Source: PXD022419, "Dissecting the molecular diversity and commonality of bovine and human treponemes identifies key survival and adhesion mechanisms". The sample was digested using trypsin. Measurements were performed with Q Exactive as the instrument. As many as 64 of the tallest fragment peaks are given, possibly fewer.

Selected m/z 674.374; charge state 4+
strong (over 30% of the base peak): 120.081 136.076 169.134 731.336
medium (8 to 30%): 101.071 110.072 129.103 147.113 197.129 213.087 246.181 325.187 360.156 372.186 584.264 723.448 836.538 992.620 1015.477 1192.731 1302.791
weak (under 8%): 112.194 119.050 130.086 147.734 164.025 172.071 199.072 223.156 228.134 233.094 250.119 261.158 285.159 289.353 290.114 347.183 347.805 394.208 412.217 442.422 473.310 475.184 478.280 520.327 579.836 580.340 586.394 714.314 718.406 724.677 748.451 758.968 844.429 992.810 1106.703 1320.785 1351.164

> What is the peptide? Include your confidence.
KQDPDFLGNYPVQSLGVLHLNIVK
Certainty: 99%

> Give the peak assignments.
147.113 y1, 246.181 y2, 473.310 y4, 586.394 y5, 723.448 y6, 836.538 y7, 992.620 y9, 1192.731 y11, 1320.785 y12, 758.968 y14^2+, 372.186 b3, 584.264 b5, 731.336 b6, 844.429 b7, 1015.477 b9, 129.103 y1-H2O, 130.086 y1-NH3, 1302.791 y12-H2O, 714.314 b6-NH3, 169.134 int. PV-CO, 172.071 int. GN, 197.129 int. PV, 213.087 int. DP, 228.134 int. VQ, 261.158 int. FL, 325.187 int. PVQ, 360.156 int. PDF, 412.217 int. PVQS, 475.184 int. DPDF, 478.280 int. LHLN, 101.071 immonium Q, 110.072 immonium H, 120.081 immonium F, 136.076 immonium Y

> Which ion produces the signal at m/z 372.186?
The ion b3 gives the peak at m/z 372.186; it corresponds to the first 3 residues (KQD), charge 1+.